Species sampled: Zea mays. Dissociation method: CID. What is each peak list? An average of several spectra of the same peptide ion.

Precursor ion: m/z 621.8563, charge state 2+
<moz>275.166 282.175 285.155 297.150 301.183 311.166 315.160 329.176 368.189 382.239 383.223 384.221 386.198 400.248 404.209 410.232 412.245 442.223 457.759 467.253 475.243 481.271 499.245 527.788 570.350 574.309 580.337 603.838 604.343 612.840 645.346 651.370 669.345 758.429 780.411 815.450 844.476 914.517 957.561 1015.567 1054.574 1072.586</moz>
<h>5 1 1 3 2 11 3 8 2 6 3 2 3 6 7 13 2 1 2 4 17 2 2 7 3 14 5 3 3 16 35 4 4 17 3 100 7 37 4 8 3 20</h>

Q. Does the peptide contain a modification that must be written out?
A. Negative.

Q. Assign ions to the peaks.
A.
y3 275.166
y4 404.209
y5 475.243
y6 574.309
y7 645.346
y8 758.429
y9 815.450
y10 914.517
y10^2+ 457.759
y11 1015.567
y12 1072.586
b4 329.176
y4-H2O 386.198
y12-H2O 1054.574
y12-H2O^2+ 527.788
b4-H2O 311.166
b5-H2O 410.232
b6-H2O 467.253
b7-H2O 580.337
b8-H2O 651.370
a4 301.183
precursor-H2O^2+ 612.840
internal-GTVG 315.160

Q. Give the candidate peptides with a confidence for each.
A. GLGTVGLAVAEGAK
How sure: confident

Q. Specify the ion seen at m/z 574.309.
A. The ion y6 gives the peak at m/z 574.309; it corresponds to the last 6 residues (VAEGAK), charge 1+.